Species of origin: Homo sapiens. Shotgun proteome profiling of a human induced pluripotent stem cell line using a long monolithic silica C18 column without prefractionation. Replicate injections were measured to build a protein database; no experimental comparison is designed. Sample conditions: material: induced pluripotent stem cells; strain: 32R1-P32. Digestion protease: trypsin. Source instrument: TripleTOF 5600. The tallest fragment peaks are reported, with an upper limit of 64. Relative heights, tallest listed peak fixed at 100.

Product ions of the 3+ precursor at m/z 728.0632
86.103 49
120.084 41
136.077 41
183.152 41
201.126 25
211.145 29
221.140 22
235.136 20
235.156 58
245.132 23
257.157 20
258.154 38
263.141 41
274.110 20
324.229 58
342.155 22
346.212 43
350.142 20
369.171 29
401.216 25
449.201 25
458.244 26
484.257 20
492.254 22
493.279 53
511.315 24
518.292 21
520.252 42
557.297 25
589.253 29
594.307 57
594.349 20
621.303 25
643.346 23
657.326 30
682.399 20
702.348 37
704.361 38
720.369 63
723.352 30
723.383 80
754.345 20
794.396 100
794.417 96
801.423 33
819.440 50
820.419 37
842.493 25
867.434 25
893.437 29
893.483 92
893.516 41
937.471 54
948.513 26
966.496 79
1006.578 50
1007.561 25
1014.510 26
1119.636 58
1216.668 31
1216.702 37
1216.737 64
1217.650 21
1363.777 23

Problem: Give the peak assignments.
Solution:
- y3 +AQK, 346.212
- y4 +F, 493.279
- y6 +ET, 723.383
- y7 +A, 794.396
- y8 +V, 893.483
- y9 +L, 1006.578
- y10 +L, 1119.636
- y11 +P, 1216.702
- y12 +F, 1363.777
- y12²⁺, 682.399
- b2 +VY, 263.141
- b4 +AD, 449.201
- b5 +A, 520.252
- b7 +SL, 720.369
- b8 +V, 819.440
- b9 +F, 966.496
- b2-H2O, 245.132
- b6-H2O, 589.253
- b7-H2O, 702.348
- b8-H2O, 801.423
- int(PLL), 324.229
- Imm-F, 120.084
- Imm-Y, 136.077

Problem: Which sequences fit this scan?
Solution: VYADASLVFPLLVAETFAQK (0.99)

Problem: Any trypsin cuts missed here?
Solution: Zero.

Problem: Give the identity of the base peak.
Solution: m/z 794.396 is assigned as y7, that is, the last 7 residues (AETFAQK), charge 1+.

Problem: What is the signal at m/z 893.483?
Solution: The peak at m/z 893.483 is assigned to y8, which represents the last 8 residues (VAETFAQK), charge 1+.

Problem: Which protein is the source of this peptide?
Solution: Deoxyhypusine synthase (DHPS, P49366), residues 339 to 358.